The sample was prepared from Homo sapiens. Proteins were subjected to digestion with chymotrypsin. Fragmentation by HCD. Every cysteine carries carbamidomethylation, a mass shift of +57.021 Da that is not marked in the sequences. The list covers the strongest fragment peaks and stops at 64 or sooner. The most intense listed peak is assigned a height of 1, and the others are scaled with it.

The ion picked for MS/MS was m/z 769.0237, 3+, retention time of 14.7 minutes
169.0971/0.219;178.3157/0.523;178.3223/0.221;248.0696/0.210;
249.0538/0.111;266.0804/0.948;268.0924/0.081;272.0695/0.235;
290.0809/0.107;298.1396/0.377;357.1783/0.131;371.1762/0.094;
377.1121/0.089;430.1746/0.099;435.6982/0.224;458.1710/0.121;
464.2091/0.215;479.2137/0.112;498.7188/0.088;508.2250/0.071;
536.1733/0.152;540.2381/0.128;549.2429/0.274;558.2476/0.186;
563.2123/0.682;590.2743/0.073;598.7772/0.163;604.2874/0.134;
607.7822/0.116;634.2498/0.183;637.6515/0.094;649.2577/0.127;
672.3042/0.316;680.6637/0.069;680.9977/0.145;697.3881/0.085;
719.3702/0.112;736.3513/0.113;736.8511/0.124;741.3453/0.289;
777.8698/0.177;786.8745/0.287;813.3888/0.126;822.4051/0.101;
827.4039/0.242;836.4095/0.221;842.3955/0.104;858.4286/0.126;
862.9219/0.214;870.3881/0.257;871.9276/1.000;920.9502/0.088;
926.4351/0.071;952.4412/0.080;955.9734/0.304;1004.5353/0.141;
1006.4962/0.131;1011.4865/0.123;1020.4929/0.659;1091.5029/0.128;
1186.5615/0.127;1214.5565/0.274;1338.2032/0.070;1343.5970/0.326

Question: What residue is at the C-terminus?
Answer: S = serine.

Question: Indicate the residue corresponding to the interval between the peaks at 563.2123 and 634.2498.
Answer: Measured gap 71.0375 versus residue mass 71.0371: a match to alanine (A).

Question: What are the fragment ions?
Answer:
  871.9276 b16 2+
  266.0804 y2
  563.2123 y5
  1020.4929 b19 2+
  298.1396 PAE internal
  1343.5970 b12
  672.3042 b12 2+
  955.9734 b18 2+
  741.3453 b6
  786.8745 b14 2+
  1214.5565 b11
  549.2429 b10-H2O 2+
  870.3881 b7
  827.4039 b15-H2O 2+
  272.0695 EC-H2O internal
  435.6982 b7 2+
  836.4095 b15 2+
  169.0971 AP internal
  464.2091 b8 2+
  862.9219 b16-H2O 2+
  248.0696 b2
  558.2476 b10 2+
  634.2498 y6
  777.8698 b14-H2O 2+
  598.7772 b11-H2O 2+
  604.2874 b5
  1091.5029 y10
  1186.5615 a11
  736.8511 b13 2+ M+1
  1011.4865 b19-H2O 2+
  458.1710 PAEC internal
  607.7822 b11 2+
  736.3513 b13 2+
  290.0809 EC internal
  842.3955 a7
  371.1762 b6 2+
  377.1121 y3-H2O
  498.7188 b9-H2O 2+

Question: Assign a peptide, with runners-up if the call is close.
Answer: SCRVTHEGSTVEKTVAPAECS, probability 99%

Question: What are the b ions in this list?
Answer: b2, b5, b6, b7, b8, b10, b11, b12, b13, b14, b15, b16, b18 and b19.

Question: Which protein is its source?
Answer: Immunoglobulin lambda constant 7 (IGLC7, A0M8Q6), residues 86 to 106.

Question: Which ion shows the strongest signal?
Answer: The identity of the m/z 871.9276 peak is b16 2+: the first 16 residues (SCRVTHEGSTVEKTVA), charge 2+.

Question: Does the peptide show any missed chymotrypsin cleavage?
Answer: Zero.